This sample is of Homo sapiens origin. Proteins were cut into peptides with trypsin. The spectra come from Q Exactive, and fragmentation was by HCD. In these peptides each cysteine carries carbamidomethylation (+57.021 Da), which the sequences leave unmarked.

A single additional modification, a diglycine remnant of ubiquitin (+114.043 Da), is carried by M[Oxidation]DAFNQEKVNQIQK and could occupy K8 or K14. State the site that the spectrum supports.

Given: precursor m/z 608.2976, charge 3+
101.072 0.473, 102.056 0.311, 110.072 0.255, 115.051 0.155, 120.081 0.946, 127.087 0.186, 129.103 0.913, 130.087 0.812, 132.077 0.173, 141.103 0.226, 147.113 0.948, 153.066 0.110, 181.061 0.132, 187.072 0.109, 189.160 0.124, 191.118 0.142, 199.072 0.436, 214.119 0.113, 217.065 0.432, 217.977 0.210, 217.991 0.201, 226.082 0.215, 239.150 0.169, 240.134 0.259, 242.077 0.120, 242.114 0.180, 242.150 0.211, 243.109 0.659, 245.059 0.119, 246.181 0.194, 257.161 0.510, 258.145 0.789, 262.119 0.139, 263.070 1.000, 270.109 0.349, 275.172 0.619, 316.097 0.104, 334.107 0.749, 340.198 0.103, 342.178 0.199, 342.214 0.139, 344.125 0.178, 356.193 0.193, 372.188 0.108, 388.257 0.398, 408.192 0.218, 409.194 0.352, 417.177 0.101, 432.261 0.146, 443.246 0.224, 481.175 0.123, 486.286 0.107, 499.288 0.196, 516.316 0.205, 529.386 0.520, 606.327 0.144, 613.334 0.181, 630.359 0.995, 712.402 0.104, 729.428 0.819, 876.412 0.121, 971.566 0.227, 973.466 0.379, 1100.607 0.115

With the modification at K8, the peptide reads M[Oxidation]DAFNQEK[GG]VNQIQK. K8 fits y1 at 147.113, y2 at 275.172 and y6 at 729.428; the alternative, K14, fails to.

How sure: 99%
Ions assigned: Imm-Q = 101.072 | Imm-E = 102.056 | Imm-F = 120.081 | y1-18 = 129.103 | y1-17 = 130.087 | y1 = 147.113 | DA internal = 187.072 | b2-64 = 199.072 | VN internal = 214.119 | QI internal = 242.150 | NQ internal = 243.109 | b2-18 = 245.059 | y2-18 = 257.161 | y2-17 = 258.145 | FN internal = 262.119 | b2 = 263.070 | b3-64 = 270.109 | y2 = 275.172 | b3-18 = 316.097 | b3 = 334.107 | VNQ internal = 342.178 | K[GG]V internal = 342.214 | NQI internal = 356.193 | EK[GG] internal = 372.188 | y3 = 388.257 | b4-64 = 417.177 | b4 = 481.175 | y7^2+ = 486.286 | y4-17 = 499.288 | y4 = 516.316 | y9-17^2+ = 606.327 | y5-17 = 613.334 | y5 = 630.359 | y6-17 = 712.402 | y6 = 729.428 | y7 = 971.566 | y8 = 1100.607